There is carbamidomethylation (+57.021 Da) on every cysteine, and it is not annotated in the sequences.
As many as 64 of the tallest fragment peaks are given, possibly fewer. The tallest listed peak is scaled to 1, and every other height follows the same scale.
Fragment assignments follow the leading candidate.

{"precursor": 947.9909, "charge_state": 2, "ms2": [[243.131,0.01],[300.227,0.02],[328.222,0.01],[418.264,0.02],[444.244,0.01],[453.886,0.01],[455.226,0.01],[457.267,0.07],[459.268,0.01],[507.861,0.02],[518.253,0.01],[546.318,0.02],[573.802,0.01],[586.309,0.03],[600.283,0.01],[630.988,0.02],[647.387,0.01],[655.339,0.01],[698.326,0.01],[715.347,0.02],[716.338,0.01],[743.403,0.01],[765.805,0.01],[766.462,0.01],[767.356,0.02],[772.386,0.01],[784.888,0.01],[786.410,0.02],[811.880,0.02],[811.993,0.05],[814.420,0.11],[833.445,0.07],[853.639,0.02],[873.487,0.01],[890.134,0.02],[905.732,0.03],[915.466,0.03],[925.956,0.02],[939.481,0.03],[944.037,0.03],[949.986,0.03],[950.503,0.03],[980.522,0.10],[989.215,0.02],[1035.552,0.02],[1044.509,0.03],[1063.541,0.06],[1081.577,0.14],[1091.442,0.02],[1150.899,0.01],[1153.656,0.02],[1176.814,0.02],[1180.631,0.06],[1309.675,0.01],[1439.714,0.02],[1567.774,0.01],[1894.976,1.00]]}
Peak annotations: 300.227 = a2, 328.222 = b2, 418.264 = y4, 457.267 = b3, 546.318 = y5, 586.309 = b4, 655.339 = y11++, 698.326 = b5-NH3, 715.347 = b5, 814.420 = b6, 833.445 = y7, 915.466 = b7, 939.481 = precursor-NH3++, 980.522 = y8, 1044.509 = b8-H2O, 1063.541 = y9-H2O, 1081.577 = y9, 1180.631 = y10, 1309.675 = y11, 1567.774 = y13, 1894.976 = precursor
Match: LK[hydroxyisobutyryl]EEEVTFWTQSLAK - probable
Modifications: hydroxyisobutyrylation on K2
Error: -2.7 ppm
Cleavages seen: 9 of 14
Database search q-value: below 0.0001
From protein: Carboxylesterase 1F (Ces1f, Q91WU0)
Observed mass: 1893.967 Da
Order not fixed by the main ion series: L1-K2, W9-T10, S12-K15

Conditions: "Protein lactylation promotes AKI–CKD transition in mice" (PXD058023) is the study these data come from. Organism of origin: Mus musculus. The protease used was trypsin. For these measurements the instrument was timsTOF Pro. Note that fragments of known charge are reported as if singly charged.